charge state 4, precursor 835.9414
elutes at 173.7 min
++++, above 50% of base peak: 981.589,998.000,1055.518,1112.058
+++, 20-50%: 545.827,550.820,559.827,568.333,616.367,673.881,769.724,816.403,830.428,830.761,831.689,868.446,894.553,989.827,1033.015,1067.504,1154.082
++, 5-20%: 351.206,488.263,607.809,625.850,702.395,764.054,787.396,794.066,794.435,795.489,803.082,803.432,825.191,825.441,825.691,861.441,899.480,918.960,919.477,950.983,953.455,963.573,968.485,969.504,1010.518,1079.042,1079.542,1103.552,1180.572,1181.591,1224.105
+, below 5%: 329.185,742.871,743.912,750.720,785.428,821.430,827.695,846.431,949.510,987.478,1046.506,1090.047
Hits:
- NILRNALVSHLDGTTPVC(+57.02)EDIGRSLLTYGR [90%]
PTMs: carbamidomethylation on C18
Monoisotopic mass: 3339.7358 Da
Cleavages seen: 11 of 29
Protein's organism: Mus musculus
Order taken from the database: N1-L7, P16-E19, I21-R30
Assigned peaks:
* 550.820 = b10-H2O 2+
* 559.827 = b10 2+
* 568.333 = y10 2+
* 616.367 = b11 2+
* 625.850 = y11 2+
* 673.881 = b12 2+
* 702.395 = b13 2+
* 743.912 = b14-H2O 2+
* 787.396 = y21 3+
* 794.435 = b15-H2O 2+
* 795.489 = b7
* 803.432 = b15 2+
* 816.403 = y22 3+
* 831.689 = precursor-NH3 4+
* 868.446 = y15 2+
* 894.553 = b8
* 918.960 = y16 2+
* 963.573 = b9-H2O
* 969.504 = y17 2+
* 981.589 = b9
* 998.000 = y18 2+
* 1046.506 = y19-H2O 2+
* 1055.518 = y19 2+
* 1103.552 = b20 2+
* 1112.058 = y20 2+
* 1224.105 = y22 2+

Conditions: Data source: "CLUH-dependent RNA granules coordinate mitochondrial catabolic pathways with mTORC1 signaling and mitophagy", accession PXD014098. Biological source: Mus musculus. Experimental condition: material: primary hepatocytes; genotype: liver-specific Cluh knockout. Proteolysis was carried out with trypsin. Instrument = Q Exactive; fragmentation = HCD.